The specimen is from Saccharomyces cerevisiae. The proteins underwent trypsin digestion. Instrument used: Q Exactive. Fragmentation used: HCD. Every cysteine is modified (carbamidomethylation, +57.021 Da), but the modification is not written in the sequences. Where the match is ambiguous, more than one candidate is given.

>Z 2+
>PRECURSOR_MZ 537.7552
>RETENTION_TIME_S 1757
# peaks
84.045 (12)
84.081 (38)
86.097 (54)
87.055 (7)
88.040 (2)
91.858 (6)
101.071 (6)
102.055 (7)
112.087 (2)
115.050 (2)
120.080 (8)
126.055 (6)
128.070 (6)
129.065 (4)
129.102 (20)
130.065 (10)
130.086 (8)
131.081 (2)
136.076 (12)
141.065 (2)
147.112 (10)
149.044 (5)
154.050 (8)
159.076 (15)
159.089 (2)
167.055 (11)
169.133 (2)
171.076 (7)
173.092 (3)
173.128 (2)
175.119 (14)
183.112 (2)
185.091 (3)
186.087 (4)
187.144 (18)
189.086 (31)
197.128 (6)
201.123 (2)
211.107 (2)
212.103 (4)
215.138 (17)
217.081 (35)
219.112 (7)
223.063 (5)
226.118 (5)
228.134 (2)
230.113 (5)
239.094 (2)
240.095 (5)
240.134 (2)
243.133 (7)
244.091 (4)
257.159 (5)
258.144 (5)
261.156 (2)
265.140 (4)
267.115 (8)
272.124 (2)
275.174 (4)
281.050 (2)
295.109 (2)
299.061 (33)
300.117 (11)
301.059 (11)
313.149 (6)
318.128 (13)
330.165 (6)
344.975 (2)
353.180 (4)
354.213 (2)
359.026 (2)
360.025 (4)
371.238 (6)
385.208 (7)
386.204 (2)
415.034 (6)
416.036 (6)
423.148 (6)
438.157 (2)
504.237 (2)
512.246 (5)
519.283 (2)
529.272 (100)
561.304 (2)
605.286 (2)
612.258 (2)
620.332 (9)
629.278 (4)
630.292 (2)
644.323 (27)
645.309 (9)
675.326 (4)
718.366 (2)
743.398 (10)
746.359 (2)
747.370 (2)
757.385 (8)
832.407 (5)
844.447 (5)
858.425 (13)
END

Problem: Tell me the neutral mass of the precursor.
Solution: From (m/z − 1.00728) × 2 we get 1073.496 Da.

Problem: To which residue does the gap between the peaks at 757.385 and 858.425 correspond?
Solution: The spacing of 101.040 matches threonine (T), whose residue mass is 101.048.

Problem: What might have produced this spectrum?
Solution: SETLDPQER
Estimated confidence: 0.95

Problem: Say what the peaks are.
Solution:
- y4+, 529.272
- imm(L/I), 86.097
- b2+, 217.081
- a2+, 189.086
- y1+, 175.119
- b3+, 318.128
- y7+, 858.425
- imm(E-H2O), 84.045
- b3-H2O+, 300.117
- y6+, 757.385
- imm(E), 102.055
- internal TLD, 330.165
- imm(Q), 101.071
- y4-NH3+, 512.246
- y4++, 265.140
- imm(D), 88.040
- imm(R-NH3), 112.087

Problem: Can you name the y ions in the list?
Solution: y1, y4, y6 and y7.

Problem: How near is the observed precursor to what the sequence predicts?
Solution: From the calculated m/z, 537.7567, an error of -2.9 ppm follows.